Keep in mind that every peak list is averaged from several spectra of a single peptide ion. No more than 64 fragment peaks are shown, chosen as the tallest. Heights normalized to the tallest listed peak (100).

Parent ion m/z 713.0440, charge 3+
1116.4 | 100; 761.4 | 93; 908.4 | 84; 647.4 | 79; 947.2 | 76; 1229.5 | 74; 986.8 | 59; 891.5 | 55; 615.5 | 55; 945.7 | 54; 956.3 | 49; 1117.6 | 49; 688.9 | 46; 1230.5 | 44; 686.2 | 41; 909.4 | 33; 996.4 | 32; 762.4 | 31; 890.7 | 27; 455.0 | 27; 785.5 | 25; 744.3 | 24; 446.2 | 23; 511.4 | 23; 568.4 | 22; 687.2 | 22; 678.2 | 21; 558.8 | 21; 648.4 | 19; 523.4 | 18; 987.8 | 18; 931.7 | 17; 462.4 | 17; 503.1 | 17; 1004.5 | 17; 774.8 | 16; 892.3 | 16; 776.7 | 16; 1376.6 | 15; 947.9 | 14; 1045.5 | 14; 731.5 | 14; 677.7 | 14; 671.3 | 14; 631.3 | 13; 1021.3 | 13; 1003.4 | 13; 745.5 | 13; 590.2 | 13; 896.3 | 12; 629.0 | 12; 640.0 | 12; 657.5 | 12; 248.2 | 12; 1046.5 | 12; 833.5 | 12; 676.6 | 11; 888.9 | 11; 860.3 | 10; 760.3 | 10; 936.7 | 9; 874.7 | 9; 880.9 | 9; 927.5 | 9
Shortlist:
1. ILLDLYEQGALFNGQDVTK (99%)
Protein match: Hexokinase-1 (hxk1, Q09756)
Order not fixed by the main ion series: L3-L5, Q8-G9
Labelled peaks: 1116.4 b_10+, 761.4 y_7+, 908.4 y_8+, 647.4 y_6+, 1229.5 b_11+, 615.5 b_11++, 945.7 b_17++, 956.3 y_17++, 1117.6 b_10+ isotope, 688.9 b_12++, 1230.5 b_11+ isotope, 909.4 y_8+ isotope, 996.4 b_18++, 762.4 y_7+ isotope, 455.0 y_8++ or b_4+, 785.5 y_14++, 744.3 y_7-NH3+, 511.4 y_9++, 568.4 b_5+, 558.8 b_10++, 648.4 y_6+ isotope, 523.4 b_9++, 462.4 y_4+, 774.8 b_14++, 1376.6 b_12+, 1045.5 b_9+, 731.5 b_6+, 1021.3 y_9+, 590.2 y_5+, 896.3 b_16++, 248.2 y_2+, 1046.5 b_9+ isotope, 860.3 b_7+, 936.7 b_17-H2O++

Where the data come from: Sample origin: Schizosaccharomyces pombe. Peptides were fragmented with CID. Fragment tolerance: 0.5 m/z.